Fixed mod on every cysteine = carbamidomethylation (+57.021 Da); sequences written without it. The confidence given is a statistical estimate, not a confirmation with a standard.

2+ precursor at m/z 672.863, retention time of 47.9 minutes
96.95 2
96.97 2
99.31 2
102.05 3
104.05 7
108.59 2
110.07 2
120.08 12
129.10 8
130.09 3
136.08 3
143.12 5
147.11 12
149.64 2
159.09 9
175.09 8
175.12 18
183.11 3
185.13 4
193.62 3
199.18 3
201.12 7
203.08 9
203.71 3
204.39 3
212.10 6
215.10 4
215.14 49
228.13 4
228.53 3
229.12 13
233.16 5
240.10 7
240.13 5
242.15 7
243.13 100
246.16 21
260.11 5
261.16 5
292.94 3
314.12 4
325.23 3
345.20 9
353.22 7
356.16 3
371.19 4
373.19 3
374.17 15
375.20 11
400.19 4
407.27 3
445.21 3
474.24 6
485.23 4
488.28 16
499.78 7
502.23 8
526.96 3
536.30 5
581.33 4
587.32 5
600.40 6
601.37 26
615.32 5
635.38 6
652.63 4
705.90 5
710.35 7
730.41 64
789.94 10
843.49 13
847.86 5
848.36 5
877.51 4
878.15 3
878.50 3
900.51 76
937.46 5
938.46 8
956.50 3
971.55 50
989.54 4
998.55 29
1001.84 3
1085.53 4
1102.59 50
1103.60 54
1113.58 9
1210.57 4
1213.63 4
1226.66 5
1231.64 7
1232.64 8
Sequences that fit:
* LEMAGIEIIEAR - 0.99
Calculated mass: 1343.7119 Da
Intensity explained: 67%
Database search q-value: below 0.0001
Neutral mass: 1343.711 Da
Order taken from the database: none
Fragment annotation:
- 102.05: imm. E
- 104.05: imm. M
- 175.09: internal MA-CO
- 175.12: y1
- 203.08: internal MA
- 215.14: a2
- 242.15: internal AGI
- 243.13: b2
- 246.16: y2
- 260.11: internal MAG
- 356.16: b3-H2O
- 371.19: internal AGIE
- 373.19: internal MAGI
- 374.17: b3
- 375.20: y3
- 445.21: b4
- 474.24: a5
- 488.28: y4
- 502.23: b5
- 587.32: a6
- 601.37: y5
- 615.32: b6
- 730.41: y6
- 843.49: y7
- 900.51: y8
- 971.55: y9
- 1102.59: y10
- 1103.60: y10 M+1
- 1213.63: y11-H2O
- 1231.64: y11
- 1232.64: y11 M+1

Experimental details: Organism: Prevotella intermedia ATCC 25611 = DSM 20706. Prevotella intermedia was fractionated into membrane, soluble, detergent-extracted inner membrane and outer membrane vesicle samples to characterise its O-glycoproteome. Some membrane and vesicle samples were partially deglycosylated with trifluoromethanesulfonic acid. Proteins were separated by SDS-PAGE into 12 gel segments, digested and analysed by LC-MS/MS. Conditions of this sample: strain: ATCC 25611. Enzyme used for proteolysis: trypsin. Instrument of acquisition: Orbitrap Fusion Lumos.